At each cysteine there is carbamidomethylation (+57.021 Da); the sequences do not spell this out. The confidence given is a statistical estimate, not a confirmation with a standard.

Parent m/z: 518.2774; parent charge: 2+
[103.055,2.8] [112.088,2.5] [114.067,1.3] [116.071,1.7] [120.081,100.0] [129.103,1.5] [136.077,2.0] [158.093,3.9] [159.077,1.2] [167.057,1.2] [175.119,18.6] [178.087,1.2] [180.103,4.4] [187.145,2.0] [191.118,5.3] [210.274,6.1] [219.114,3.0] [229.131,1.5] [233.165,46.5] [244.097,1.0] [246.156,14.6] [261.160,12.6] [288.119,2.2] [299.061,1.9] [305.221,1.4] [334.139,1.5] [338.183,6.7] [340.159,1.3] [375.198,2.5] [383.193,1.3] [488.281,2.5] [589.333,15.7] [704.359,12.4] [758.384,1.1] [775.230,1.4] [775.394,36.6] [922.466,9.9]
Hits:
* LFADTLEAR (almost certain, 99%)
Modifications: none | Precursor error: +0.6 ppm | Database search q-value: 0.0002 | Source protein: UvrABC system protein A (uvrA2, Q0K0W6) | Taxon: Cupriavidus necator | Observed mass: 1034.540 Da
Fragment matches:
175.12  y1
246.16  y2
375.20  y3
488.28  y4
589.33  y5
704.36  y6
775.39  y7
922.47  y8
261.16  b2
158.09  y1-17
229.13  y2-17
233.17  a2
191.12  internal-FA-28
219.11  internal-FA
288.12  internal-ADT
334.14  internal-FAD
112.09  R-17 immonium
120.08  F immonium

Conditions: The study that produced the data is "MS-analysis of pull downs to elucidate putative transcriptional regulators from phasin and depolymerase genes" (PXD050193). The sample derives from Cupriavidus necator H16. Digest: trypsin. Spectra were acquired on Q Exactive HF. Note that fragments of known charge are reported as if singly charged.